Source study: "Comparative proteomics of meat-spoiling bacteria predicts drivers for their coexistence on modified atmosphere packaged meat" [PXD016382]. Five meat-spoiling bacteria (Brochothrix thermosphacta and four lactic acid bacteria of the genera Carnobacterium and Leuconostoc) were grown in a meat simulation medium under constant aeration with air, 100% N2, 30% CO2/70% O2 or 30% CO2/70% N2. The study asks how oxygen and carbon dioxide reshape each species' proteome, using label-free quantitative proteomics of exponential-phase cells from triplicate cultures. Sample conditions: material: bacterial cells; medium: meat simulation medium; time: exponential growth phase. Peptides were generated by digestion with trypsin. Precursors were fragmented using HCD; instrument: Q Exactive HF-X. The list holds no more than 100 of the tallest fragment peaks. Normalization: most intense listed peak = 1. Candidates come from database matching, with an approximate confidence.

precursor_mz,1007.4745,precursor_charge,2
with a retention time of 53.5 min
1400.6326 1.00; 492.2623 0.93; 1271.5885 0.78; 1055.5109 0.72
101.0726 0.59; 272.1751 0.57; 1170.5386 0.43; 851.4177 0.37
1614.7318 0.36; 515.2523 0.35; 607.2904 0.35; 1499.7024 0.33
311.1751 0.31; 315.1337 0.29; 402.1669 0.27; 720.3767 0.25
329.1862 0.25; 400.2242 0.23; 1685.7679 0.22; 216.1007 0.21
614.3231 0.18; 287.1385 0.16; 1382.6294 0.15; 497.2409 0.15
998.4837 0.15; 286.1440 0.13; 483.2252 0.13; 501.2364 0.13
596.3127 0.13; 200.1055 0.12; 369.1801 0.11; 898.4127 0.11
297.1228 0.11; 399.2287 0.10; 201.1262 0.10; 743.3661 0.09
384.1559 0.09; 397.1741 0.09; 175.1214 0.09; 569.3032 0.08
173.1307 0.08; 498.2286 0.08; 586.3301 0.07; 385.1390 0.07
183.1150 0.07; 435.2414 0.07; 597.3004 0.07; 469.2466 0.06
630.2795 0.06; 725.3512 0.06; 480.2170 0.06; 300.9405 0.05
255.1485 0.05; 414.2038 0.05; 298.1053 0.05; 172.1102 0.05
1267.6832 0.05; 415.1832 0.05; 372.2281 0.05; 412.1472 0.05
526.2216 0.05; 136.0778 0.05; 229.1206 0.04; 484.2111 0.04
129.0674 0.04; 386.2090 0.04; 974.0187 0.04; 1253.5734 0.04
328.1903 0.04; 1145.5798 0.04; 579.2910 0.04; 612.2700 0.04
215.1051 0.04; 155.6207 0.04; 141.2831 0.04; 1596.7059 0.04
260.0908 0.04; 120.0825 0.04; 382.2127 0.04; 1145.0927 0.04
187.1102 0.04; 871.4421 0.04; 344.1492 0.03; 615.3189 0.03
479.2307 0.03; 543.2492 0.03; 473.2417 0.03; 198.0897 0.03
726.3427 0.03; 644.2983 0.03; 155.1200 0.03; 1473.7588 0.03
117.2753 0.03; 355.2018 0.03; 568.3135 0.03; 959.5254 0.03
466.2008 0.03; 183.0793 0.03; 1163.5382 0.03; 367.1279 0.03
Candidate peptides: {"LSQADVETDGFMLDGYPR": "near certain, 99%"}
Formula: C87H132N22O31S
Share of listed intensity explained: 83%
Bonds covered: 16 of 17
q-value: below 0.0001
Precursor neutral mass: 2012.934 Da
Assignments: Q immonium at 101.0726 | F immonium at 120.0825 | Y immonium at 136.0778 | int. QA-28 at 172.1102 | a2 at 173.1307 | y1 at 175.1214 | b2-18 at 183.1150 | int. DV-28 at 187.1102 | int. SQ-18 at 198.0897 | int. QA at 200.1055 | b2 at 201.1262 | int. DV at 215.1051 | int. SQ at 216.1007 | int. VE at 229.1206 | y2-17 at 255.1485 | y2 at 272.1751 | int. ADV at 286.1440 | int. SQA at 287.1385 | b3-18 at 311.1751 | int. QAD at 315.1337 | b3 at 329.1862 | int. DVE at 344.1492 | a4 at 372.2281 | b4-18 at 382.2127 | b4 at 400.2242 | int. SQAD at 402.1669 | int. QADV at 414.2038 | y3 at 435.2414 | y4 at 492.2623 | b5-18 at 497.2409 | b5-17 at 498.2286 | b5 at 515.2523 | a6 at 586.3301 | b6-18 at 596.3127 | b6-17 at 597.3004 | y5 at 607.2904 | b6 at 614.3231 | y6 at 720.3767 | b7-18 at 725.3512 | b7-17 at 726.3427 | b7 at 743.3661 | y7 at 851.4177 | y16-18^2+ at 898.4127 | y8 at 998.4837 | y9 at 1055.5109 | b11 at 1163.5382 | y10 at 1170.5386 | y11-18 at 1253.5734 | y11 at 1271.5885 | y12-18 at 1382.6294 | y12 at 1400.6326 | y13 at 1499.7024 | y14-18 at 1596.7059 | y14 at 1614.7318 | y15 at 1685.7679